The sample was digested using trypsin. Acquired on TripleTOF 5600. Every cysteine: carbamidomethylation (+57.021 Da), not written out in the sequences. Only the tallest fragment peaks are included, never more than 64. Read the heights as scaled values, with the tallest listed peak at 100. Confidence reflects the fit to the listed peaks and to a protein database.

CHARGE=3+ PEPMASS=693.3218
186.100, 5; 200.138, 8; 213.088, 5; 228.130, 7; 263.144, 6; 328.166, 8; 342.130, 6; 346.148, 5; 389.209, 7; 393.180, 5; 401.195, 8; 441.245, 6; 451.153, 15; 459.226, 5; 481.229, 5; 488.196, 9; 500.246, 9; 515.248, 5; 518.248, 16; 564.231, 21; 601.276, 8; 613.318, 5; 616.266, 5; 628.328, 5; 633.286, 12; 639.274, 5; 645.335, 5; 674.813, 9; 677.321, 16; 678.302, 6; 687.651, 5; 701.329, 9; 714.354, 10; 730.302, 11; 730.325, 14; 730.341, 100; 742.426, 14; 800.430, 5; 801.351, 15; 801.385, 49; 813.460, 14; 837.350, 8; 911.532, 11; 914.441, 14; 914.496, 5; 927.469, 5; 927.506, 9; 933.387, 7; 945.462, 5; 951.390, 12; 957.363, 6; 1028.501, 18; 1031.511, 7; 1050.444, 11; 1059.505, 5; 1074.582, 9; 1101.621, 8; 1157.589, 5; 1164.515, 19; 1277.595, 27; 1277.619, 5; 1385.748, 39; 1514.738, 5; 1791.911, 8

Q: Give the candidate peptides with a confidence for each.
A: SSEM(+15.99)IICGGVNIAPDEVDR (confident, 99%)

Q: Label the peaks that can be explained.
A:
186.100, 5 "?"; 200.138, 8 "?"; 213.088, 5 "int(PD)"; 228.130, 7 "?"; 263.144, 6 "?"; 328.166, 8 "?"; 342.130, 6 "int(PDE)"; 346.148, 5 "?"; 389.209, 7 "y3"; 393.180, 5 "?"; 401.195, 8 "y7(2+)"; 441.245, 6 "?"; 451.153, 15 "b4"; 459.226, 5 "?"; 481.229, 5 "?"; 488.196, 9 "?"; 500.246, 9 "y4-H2O"; 515.248, 5 "?"; 518.248, 16 "y4"; 564.231, 21 "b5"; 601.276, 8 "?"; 613.318, 5 "b6-CH4SO"; 616.266, 5 "y5-NH3"; 628.328, 5 "?"; 633.286, 12 "y5"; 639.274, 5 "?"; 645.335, 5 "?"; 674.813, 9 "?"; 677.321, 16 "b6"; 678.302, 6 "?"; 687.651, 5 "p-NH3(3+)"; 701.329, 9 "y13(2+)"; 714.354, 10 "?"; 730.302, 11 "?"; 730.325, 14 "?"; 730.341, 100 "y6"; 742.426, 14 "?"; 800.430, 5 "?"; 801.351, 15 "?"; 801.385, 49 "y7"; 813.460, 14 "?"; 837.350, 8 "b7"; 911.532, 11 "?"; 914.441, 14 "y8"; 914.496, 5 "?"; 927.469, 5 "?"; 927.506, 9 "?"; 933.387, 7 "b9-H2O"; 945.462, 5 "?"; 951.390, 12 "b9"; 957.363, 6 "?"; 1028.501, 18 "y9"; 1031.511, 7 "?"; 1050.444, 11 "b10"; 1059.505, 5 "?"; 1074.582, 9 "?"; 1101.621, 8 "?"; 1157.589, 5 "?"; 1164.515, 19 "b11"; 1277.595, 27 "b12"; 1277.619, 5 "?"; 1385.748, 39 "?"; 1514.738, 5 "y14"; 1791.911, 8 "?"

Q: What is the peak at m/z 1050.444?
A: m/z 1050.444 is labelled b10, which refers to the first 10 residues (SSEMIICGGV), charge 1+.

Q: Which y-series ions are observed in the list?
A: y3, y4, y5, y6, y7, y8, y9, y13 and y14.

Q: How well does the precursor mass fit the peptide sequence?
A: The calculated m/z equals 693.3225; accordingly, the error equals -1.0 ppm.

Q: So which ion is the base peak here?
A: m/z 730.341 is due to y6, that is, the last 6 residues (PDEVDR), charge 1+.